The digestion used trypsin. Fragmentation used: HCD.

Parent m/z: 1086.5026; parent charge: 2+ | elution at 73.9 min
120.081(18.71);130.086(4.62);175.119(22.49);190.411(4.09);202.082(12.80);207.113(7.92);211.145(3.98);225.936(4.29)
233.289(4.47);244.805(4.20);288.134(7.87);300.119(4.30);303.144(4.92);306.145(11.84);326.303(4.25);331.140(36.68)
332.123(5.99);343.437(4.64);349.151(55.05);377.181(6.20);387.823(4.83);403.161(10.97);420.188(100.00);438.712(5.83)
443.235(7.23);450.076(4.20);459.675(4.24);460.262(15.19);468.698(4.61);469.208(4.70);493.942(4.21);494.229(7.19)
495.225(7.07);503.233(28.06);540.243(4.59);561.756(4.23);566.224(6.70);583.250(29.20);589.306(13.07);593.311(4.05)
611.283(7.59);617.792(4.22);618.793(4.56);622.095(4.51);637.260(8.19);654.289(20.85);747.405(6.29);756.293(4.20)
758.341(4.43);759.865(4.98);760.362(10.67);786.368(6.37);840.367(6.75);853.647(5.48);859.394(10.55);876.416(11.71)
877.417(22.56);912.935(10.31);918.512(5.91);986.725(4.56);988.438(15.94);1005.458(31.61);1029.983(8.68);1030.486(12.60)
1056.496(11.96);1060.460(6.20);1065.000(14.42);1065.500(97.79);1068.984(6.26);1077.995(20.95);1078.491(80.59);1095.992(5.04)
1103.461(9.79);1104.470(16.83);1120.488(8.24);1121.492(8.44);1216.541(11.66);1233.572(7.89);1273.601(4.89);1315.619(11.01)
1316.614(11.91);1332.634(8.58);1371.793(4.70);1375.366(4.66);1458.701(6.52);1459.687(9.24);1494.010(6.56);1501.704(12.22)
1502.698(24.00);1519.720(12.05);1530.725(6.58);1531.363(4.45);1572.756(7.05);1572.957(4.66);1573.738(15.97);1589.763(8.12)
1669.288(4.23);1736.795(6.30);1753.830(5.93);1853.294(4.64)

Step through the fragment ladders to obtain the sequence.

Given a precursor m/z of 1086.5026 and a charge of 2+, the neutral mass equals 2170.991 Da.

For the y series, read from the C-terminus and start from water plus a proton (19.018):
y1 175.119: +156.101 = R
y3 460.262: +285.143 = a gap that may be E + R, or V + W (this step gives no order)
y4 589.306: +129.044 = E
y(n) 876.416: +287.110 = a gap that may be T + W (this step gives no order)
y(n) 1005.458: +129.042 = E
y(n) 1120.488: +115.030 = D
y(n) 1233.572: +113.084 = L/I
y(n) 1332.634: +99.062 = V
y(n) 1589.763: +257.129 = a gap that may be A + W, or E + K, or R + T (this step gives no order)
End of the y ladder to MH+: 582.23 = an unread stretch

b-ion ladder, read starting at the N-terminus, from a single proton (1.007):
b2 202.082: +201.075 = a gap that may be N + S (this step gives no order)
b3 349.151: +147.069 = F
b4 420.188: +71.037 = A
b5 583.250: +163.062 = Y
b6 654.289: +71.039 = A
b7 840.367: +186.078 = W

Reading, N- to C-terminus: (201.075 Da)FAYAWVLDE(287.110 Da)E(285.143 Da)R (unresolved stretches are given as masses). L = Leu or Ile.

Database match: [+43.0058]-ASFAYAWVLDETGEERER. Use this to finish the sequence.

The gap of 201.075 is [+43.0058]-AS, calculated 201.075.
The gap of 287.110 is TGE, calculated 287.112.
The gap of 285.143 is RE, calculated 285.144.
The whole peptide comes to 2170.992 Da, against 2170.991 measured.

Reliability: very strong
Annotated peaks: y(1) = 175.119; y(3) = 460.262; y(4) = 589.306; y(7) = 876.416; y(8) = 1005.458; y(9) = 1120.488; y(10) = 1233.572; y(11) = 1332.634; y(12)++ = 759.865; y(13) = 1589.763; b(2) = 202.082; b(3) = 349.151; b(4) = 420.188; b(5) = 583.250; b(6) = 654.289; b(7) = 840.367; y(3)-NH3 = 443.235; y(6)-NH3 = 758.341; y(7)-NH3 = 859.394; y(8)-NH3 = 988.438; y(9)-NH3 = 1103.461; y(10)-NH3 = 1216.541; y(11)-NH3 = 1315.619; y(12)-NH3 = 1501.704; b(3)-H2O = 331.140; precursor-NH3++ = 1077.995; internal SFA-H2O = 288.134; internal SFA = 306.145; internal SFAY = 469.208; imm F = 120.081; y(9) isotope = 1121.492; y(11)-NH3 isotope = 1316.614